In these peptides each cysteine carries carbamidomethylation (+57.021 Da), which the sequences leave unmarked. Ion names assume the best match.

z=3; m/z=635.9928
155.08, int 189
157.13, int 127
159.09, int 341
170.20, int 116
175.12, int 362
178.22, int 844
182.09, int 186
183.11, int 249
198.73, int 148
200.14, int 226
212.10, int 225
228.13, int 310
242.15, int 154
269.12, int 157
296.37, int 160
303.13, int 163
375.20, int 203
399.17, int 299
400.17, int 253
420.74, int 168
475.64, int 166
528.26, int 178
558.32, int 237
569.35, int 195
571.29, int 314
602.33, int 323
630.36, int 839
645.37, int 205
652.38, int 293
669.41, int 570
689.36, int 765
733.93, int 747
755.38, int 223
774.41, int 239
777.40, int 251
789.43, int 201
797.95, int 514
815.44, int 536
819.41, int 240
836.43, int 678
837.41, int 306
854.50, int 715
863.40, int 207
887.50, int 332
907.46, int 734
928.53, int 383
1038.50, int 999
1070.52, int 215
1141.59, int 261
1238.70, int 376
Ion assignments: 175.12 (y1 +R); 375.20 (y3 +AE); 602.33 (y5 +NL); 689.36 (y6 +S); 836.43 (y7 +F); 907.46 (y8 +A); 1038.50 (y9 +M); 228.13 (b2 +IN); 755.38 (b7); 200.14 (a2); 269.12 (int(PGN)); 400.17 (int(PGNM))
Assignment: INKPGNMIMAFSNLAER (99%)
Bond coverage: 9 of 16
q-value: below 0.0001
Protein match: Ubiquitin conjugation factor E4 A (UBE4A, Q14139)
Taxon: Homo sapiens
Neutral mass: 1904.957 Da
Order not shown by the fragments: I1-N2, K3-M7, N13-L14, A15-E16

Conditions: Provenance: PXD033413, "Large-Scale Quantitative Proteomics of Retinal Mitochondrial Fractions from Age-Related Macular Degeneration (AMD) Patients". The sample under study is from Homo sapiens. Sample conditions: material: retinal pigment epithelium, organelle-enriched fraction; clinical group: early AMD (Minnesota Grading System stage 2). Enzymatic digestion was performed using trypsin. Data were collected on Orbitrap Fusion Lumos.